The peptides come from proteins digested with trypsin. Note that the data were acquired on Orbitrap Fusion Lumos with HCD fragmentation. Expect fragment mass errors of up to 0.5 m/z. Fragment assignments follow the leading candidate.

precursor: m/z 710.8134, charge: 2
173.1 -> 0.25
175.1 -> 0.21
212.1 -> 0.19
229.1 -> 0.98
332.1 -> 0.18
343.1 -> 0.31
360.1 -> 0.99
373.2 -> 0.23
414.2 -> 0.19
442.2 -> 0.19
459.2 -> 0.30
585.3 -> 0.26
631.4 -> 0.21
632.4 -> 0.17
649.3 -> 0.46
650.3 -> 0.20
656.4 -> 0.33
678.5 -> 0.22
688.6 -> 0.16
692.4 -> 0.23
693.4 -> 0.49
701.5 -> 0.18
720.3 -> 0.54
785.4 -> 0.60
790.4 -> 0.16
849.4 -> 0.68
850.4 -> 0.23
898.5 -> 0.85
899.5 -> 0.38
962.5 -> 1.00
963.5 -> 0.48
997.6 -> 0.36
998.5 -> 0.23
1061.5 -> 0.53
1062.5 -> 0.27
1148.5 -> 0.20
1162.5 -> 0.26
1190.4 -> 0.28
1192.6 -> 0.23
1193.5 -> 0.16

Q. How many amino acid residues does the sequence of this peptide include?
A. Number of residues: 12.

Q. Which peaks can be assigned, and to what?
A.
175.1,y1+
649.3,y5+
720.3,y6+
849.4,y7+
962.5,y8+
1061.5,y9+
1192.6,y10+
229.1,b2+
360.1,b3+
459.2,b4+
631.4,y5-H2O+
212.1,b2-NH3+
343.1,b3-NH3+
442.2,b4-NH3+
332.1,a3+
650.3,y5+ isotope
850.4,y7+ isotope
963.5,y8+ isotope
1062.5,y9+ isotope
1193.5,y10+ isotope

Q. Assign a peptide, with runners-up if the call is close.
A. NNMVIEAPDM[Oxidation]DR (99%)

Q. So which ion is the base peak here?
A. m/z 962.5 corresponds to y8+, i.e. the last 8 residues (IEAPDMDR), charge 1+.